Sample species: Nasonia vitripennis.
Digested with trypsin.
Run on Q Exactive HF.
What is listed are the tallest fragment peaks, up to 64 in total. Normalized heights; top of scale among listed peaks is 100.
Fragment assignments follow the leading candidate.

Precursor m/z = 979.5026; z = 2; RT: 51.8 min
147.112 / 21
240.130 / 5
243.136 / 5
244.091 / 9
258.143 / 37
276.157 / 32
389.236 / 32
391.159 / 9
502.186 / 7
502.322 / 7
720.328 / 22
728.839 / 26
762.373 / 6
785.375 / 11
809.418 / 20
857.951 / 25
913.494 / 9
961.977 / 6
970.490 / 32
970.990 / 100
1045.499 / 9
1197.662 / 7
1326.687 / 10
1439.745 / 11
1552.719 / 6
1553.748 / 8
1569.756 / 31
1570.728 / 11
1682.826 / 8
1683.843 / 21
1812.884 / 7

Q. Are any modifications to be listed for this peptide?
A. No reportable modification.

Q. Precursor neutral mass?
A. The expression (m/z − 1.00728) × 2 evaluates to 1956.991 Da.

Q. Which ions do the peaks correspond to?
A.
147.112,y1
276.157,y2
389.236,y3
502.322,y4
913.494,y8
1197.662,y10
1326.687,y11
857.951,y14++
244.091,b2
391.159,b3
1045.499,b8
728.839,b12++
1569.756,b13
785.375,b13++
1682.826,b14
258.143,y2-H2O
1812.884,y15-NH3
502.186,b4-NH3
720.328,b12-NH3++
1552.719,b13-NH3
970.490,precursor-H2O++
970.990,precursor-NH3++

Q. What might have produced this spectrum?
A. QDFQLEQRPENALIEK (almost certain)

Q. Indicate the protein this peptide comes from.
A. glutamate synthase (NADH) (A0A7M7QRP9), residues 1260 to 1275; the same sequence is also encoded elsewhere (other genes: 2).

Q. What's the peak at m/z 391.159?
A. The ion observed at m/z 391.159 is b3. It represents the first 3 residues (QDF), charge 1+.

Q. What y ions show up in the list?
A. y1, y2, y3, y4, y8, y10, y11 and y14.

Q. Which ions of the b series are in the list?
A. b2, b3, b8, b12, b13 and b14.